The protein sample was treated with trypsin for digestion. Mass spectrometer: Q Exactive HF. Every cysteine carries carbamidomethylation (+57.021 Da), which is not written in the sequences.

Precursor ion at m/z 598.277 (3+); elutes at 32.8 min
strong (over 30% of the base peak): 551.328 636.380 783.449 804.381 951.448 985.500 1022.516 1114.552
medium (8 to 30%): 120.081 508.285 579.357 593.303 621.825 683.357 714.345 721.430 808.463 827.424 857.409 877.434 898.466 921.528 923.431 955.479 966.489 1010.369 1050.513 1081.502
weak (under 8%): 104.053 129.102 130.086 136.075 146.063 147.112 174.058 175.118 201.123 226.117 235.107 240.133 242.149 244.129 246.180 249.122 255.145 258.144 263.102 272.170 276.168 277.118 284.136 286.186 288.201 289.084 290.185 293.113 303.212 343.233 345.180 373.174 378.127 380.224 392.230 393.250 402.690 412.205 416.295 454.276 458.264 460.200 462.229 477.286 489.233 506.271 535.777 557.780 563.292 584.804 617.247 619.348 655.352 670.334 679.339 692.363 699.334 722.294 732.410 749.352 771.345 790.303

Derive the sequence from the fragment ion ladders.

Precursor record: m/z 598.277 | charge 3+ | neutral mass 1791.809 Da.

For the y series, read from the C-terminus and start from water plus a proton (19.018):
y1 147.112: +128.094 = K
y2 303.212: +156.100 = R
y3 416.295: +113.083 = L/I
y4 579.357: +163.062 = Y
y5 636.380: +57.023 = G
y6 783.449: +147.069 = F
y7 898.466: +115.017 = D
y8 985.500: +87.034 = S
y9 1114.552: +129.052 = E
The last y ion falls 678.26 short of MH+, which corresponds to an unresolved gap

Starting from a proton (1.007), the b series reads from the N-terminus:
b1 174.058: +173.051 = M with the terminal +42.01
b2 289.084: +115.026 = D
b? 1010.369: +721.285 = an unresolved gap

Given the precursor mass, the b ion at 289.084 and the y ion at 1114.552 break bonds that are 390.19 apart: an unresolved gap

Result: (ac)-MD[gap 390.19]ESDFGYLRK, incomplete where a mass is shown. Read L as L or I.

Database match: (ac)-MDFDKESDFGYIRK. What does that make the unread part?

- FDK: calculated 390.190, observed 390.19
Calculated mass 1791.814 Da; observed 1791.809 Da.

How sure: 99%
Assigned peaks:
ion	m/z
y8+	985.50
y9+	1114.55
y5+	636.38
y6+	783.45
b8+	1010.37
y4+	579.36
Imm-F	120.08
y10++	621.83
y7+	898.47
y1-H2O+	129.10
b6-H2O+	790.30
y3+	416.30
y6++	392.23
y1+	147.11
y5-NH3+	619.35
a1+	146.06
y9++	557.78
y11++	679.34
b1+	174.06
y1-NH3+	130.09
y11-H2O++	670.33
Imm-Y	136.08
internal DFD	378.13
Imm-M	104.05
internal DKES	460.20
b2+	289.08
y2-NH3+	286.19
y4++	290.19
y2+	303.21